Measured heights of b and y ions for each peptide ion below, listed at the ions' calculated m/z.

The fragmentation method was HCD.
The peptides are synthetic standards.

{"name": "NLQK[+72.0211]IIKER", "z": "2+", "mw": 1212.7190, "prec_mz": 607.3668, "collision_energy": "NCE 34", "data": [[175.119, 169, "y1+"], [228.134, 147, "b2+"], [273.174, 14, "y4++"], [432.257, 521, "y3+"], [493.803, 232, "y7++"], [545.341, 887, "y4+"], [550.345, 21, "y8++"], [556.309, 66, "b4+"], [658.425, 1000, "y5+"], [669.393, 106, "b5+"], [986.599, 808, "y7+"], [1099.683, 65, "y8+"]]}

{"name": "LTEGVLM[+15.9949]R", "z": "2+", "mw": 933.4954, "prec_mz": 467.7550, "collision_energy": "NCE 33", "data": [[175.119, 1000, "y1+"], [215.139, 183, "b2+"], [322.154, 87, "y2+"], [435.238, 320, "y3+"], [534.307, 63, "y4+"], [591.328, 347, "y5+"], [720.371, 417, "y6+"], [821.419, 211, "y7+"]]}

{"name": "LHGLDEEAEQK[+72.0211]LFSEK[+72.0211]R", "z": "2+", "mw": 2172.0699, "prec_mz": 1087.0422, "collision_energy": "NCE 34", "data": [[175.119, 456, "y1+"], [251.150, 1000, "b2+"], [308.172, 682, "b3+"], [375.235, 271, "y2+"], [421.256, 81, "b4+"], [504.278, 84, "y3+"], [536.283, 84, "b5+"], [591.310, 276, "y4+"], [738.378, 341, "y5+"], [794.368, 101, "b7+"], [851.462, 152, "y6+"], [865.405, 103, "b8+"], [1030.500, 210, "y16++"], [1051.578, 211, "y7+"], [1179.637, 243, "y8+"], [1308.679, 270, "y9+"], [1379.717, 254, "y10+"], [1508.759, 147, "y11+"], [1637.802, 275, "y12+"], [1752.829, 194, "y13+"], [1922.934, 355, "y15+"]]}